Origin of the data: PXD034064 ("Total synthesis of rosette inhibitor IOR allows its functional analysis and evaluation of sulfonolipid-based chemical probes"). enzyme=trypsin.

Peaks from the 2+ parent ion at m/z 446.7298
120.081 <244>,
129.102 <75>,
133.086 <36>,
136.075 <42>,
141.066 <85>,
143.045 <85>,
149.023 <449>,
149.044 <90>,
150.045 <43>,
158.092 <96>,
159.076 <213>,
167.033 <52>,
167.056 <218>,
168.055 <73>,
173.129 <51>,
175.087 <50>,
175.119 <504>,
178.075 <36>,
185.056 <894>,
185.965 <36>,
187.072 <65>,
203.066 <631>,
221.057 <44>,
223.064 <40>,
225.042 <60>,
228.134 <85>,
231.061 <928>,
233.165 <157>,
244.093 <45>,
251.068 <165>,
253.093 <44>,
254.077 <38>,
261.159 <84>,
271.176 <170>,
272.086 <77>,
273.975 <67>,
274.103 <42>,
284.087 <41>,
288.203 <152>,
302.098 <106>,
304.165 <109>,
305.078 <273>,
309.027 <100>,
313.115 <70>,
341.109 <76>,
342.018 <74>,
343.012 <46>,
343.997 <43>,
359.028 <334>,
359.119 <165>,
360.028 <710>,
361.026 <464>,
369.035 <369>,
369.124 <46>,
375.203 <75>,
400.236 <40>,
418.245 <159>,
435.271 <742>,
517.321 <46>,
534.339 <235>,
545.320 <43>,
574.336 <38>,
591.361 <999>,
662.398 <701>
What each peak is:
y1 +R 175.119
y2 +I 288.203
y3 +F 435.271
y4 +V 534.339
y5 +G 591.361
y6 +A 662.398
b2 +DD 231.061
b3 +A 302.098
b4 +G 359.119
y1-NH3 158.092
y2-NH3 271.176
y3-NH3 418.245
y5-NH3 574.336
b3-H2O 284.087
b4-H2O 341.109
a2 203.066
a3 274.103
internal DA-CO 159.076
internal DA 187.072
internal AGV 228.134
internal FI-CO 233.165
internal DAG 244.093
internal FI 261.159
internal GVF 304.165
internal AGVF 375.203
immonium F 120.081
Leading candidate: DDAGVFIR
Conf.: 99%
Elemental formula: C39H61N11O13
Calculated monoisotopic mass: 891.4450 Da
Mass error: +0.0 ppm
Protein's organism: Echinicola pacifica
Neutral mass: 891.445 Da